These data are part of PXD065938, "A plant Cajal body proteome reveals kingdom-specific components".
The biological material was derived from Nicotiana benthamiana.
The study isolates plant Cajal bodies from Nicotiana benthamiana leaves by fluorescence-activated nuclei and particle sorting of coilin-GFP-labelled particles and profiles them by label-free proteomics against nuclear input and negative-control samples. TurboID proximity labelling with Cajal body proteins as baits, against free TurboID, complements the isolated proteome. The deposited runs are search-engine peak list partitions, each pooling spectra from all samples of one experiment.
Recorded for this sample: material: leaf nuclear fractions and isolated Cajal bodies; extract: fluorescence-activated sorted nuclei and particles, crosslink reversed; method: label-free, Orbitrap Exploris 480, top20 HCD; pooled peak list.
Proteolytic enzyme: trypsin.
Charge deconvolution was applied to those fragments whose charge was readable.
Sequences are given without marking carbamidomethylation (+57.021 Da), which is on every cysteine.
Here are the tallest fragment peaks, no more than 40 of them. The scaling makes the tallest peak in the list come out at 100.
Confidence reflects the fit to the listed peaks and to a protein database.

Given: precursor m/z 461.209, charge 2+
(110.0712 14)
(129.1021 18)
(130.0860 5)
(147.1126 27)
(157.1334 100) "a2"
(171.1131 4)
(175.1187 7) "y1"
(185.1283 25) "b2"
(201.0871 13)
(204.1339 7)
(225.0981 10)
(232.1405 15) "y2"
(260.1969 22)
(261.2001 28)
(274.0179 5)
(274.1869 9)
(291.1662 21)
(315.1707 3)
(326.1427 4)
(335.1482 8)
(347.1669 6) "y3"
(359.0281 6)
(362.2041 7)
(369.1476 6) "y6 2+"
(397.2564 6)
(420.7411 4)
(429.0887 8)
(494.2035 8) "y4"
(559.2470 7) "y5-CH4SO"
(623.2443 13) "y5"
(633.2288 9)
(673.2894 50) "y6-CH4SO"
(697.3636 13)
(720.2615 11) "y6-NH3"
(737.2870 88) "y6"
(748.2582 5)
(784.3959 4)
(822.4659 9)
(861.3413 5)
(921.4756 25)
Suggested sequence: AINEM(ox)DGR, 99%
PTMs: oxidation on M5
Calculated monoisotopic mass: 920.4022 Da
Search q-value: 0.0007
Precursor neutral mass: 920.403 Da